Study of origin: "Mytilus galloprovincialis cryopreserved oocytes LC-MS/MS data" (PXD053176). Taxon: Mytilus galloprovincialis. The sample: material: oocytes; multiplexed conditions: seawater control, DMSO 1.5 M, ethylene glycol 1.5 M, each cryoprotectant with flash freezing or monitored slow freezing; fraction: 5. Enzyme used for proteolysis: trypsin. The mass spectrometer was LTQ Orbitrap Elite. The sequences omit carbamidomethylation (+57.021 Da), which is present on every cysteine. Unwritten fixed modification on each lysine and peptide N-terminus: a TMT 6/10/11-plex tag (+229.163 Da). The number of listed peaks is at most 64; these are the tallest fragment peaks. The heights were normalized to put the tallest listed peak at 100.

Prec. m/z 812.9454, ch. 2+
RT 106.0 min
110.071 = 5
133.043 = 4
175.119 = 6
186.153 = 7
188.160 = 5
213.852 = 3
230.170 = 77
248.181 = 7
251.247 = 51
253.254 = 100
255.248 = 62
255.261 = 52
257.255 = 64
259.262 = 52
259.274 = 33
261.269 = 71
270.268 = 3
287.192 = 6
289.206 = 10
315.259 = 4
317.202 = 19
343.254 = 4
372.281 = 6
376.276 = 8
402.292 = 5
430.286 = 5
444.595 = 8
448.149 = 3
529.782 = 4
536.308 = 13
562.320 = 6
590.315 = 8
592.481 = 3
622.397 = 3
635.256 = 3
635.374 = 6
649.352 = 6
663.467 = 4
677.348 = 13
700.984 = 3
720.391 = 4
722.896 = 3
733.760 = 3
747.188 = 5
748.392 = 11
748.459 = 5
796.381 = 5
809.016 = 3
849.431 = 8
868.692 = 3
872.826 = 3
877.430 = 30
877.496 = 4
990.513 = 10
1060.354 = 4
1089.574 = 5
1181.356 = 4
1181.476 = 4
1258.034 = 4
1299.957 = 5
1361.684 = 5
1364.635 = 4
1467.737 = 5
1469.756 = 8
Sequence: SLCSAELVCK
How sure: high, 99%
Next best: none
Elemental formula: C63[13C]8H123N15[15N]2O21S2
Monoisotopic mass: 1623.8730 Da
Intensity explained: 29%
Bond coverage: 9 of 9
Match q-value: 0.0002
Protein: F-box and WD-40 domain protein 1/11 (MGAL_10B061111, A0A8B6D351)
Location: 117-126
Species: Mytilus galloprovincialis
Measured neutral mass: 1623.876 Da
Order taken from the database: none
Peak assignments:
- 376.28: y1
- 536.31: y2
- 635.37: y3
- 748.46: y4
- 877.50: y5
- 317.20: b1
- 430.29: b2
- 590.32: b3
- 677.35: b4
- 748.39: b5
- 877.43: b6
- 990.51: b7
- 1089.57: b8
- 289.21: a1
- 402.29: a2
- 562.32: a3
- 649.35: a4
- 720.39: a5
- 849.43: a6
- 133.04: immonium C(cam)
- 230.17: tag ion